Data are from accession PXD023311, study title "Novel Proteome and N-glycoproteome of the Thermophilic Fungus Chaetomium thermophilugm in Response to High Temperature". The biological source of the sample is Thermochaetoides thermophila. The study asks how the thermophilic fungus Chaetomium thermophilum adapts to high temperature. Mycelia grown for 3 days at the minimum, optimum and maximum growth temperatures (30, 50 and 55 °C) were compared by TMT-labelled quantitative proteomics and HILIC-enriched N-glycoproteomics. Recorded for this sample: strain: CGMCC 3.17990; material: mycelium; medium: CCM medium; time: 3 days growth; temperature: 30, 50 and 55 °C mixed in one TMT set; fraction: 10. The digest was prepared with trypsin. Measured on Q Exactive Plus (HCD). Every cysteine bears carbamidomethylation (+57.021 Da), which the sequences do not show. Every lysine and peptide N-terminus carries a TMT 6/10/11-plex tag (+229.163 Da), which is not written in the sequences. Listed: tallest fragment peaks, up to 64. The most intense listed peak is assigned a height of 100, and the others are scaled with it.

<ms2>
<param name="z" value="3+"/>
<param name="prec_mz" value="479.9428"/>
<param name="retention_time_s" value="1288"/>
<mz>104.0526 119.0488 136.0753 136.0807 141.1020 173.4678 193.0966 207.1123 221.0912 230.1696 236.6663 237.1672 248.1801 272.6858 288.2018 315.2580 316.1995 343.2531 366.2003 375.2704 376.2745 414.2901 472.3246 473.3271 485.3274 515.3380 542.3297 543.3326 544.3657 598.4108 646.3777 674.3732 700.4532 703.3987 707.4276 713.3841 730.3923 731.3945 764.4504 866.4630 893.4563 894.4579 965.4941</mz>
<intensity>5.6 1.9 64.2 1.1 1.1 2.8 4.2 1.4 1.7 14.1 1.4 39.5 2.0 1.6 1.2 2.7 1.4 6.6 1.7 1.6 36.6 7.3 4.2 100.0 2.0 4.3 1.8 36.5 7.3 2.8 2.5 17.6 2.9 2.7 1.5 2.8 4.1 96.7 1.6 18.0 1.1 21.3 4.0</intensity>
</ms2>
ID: LAEMGYAPK
Confidence: 99%
Molecular formula: C60[13C]8H110N12[15N]2O17S | Calculated monoisotopic mass: 1436.8103 Da | Error: -2.6 ppm | From protein: Uncharacterized protein (CTHT_0033870, G0S5W5) | Position in protein: 98-106 | Neutral mass: 1436.807 Da
Labelled peaks: y2 at 473.3271 | b5 at 731.3945 | immonium Y at 136.0753 | y2++ at 237.1672 | y1 at 376.2745 | b3 at 543.3326 | b6 at 894.4579 | a6 at 866.4630 | b4 at 674.3732 | whole tag at 230.1696 | b2 at 414.2901 | y3 at 544.3657 | b1 at 343.2531 | immonium M at 104.0526 | a3 at 515.3380 | int(GY-CO) at 193.0966 | b7 at 965.4941 | b5-H2O at 713.3841 | a5 at 703.3987 | a1 at 315.2580 | a4 at 646.3777 | int(GY) at 221.0912 | y3++ at 272.6858 | y5 at 764.4504 | y4 at 707.4276